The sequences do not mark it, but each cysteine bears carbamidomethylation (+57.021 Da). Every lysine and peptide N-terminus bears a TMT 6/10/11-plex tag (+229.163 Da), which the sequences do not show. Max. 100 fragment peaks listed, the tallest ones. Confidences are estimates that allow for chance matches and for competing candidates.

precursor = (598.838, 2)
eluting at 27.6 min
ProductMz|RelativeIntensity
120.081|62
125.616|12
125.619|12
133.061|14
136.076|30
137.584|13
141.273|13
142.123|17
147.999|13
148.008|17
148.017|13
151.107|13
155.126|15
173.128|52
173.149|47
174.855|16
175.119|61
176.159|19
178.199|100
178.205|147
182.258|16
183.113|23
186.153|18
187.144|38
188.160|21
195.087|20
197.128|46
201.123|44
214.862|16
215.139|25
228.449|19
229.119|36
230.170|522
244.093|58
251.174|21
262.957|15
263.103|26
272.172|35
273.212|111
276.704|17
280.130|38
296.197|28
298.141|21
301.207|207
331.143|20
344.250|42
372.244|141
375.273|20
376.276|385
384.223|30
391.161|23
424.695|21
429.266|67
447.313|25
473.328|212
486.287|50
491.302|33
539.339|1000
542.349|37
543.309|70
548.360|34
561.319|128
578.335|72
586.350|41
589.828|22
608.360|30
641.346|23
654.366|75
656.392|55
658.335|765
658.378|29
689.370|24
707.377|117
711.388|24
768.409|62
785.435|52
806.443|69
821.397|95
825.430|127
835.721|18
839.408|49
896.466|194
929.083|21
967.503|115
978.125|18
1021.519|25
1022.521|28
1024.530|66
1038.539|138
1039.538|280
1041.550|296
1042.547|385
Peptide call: AAGGGN[Deamidated]YK
ID confidence: high
Next best: n/a
PTMs: deamidation on N6
Molecular formula: C47[13C]8H87N11[15N]2O16
Calculated mass: 1195.6603 Da
Intensity explained: 51%
Bonds covered: 7 of 7
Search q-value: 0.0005
Order not shown by the fragments: none
Peak assignments:
y1 376.276
y2 539.339
y3 654.366
y4 711.388
y5 768.409
y6 825.430
y7 896.466
b1 301.207
b2 372.244
b3 429.266
b4 486.287
b5 543.309
b6 658.335
b7 821.397
a1 273.212
a2 344.250
parent-H2O++ 589.828
immonium Y 136.076
cleaved tag 230.170

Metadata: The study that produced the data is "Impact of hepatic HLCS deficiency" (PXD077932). The sample derives from Mus musculus. Experimental condition: run type: fraction series; material: liver; genotype: Hlcs floxed; time: 24 h fasted; tmt mix: eGFP-injected control and iCre-injected Hlcs liver knockout; fraction: 14. enzyme=trypsin. The measurements used Orbitrap Fusion Lumos as the mass spectrometer and HCD for fragmentation.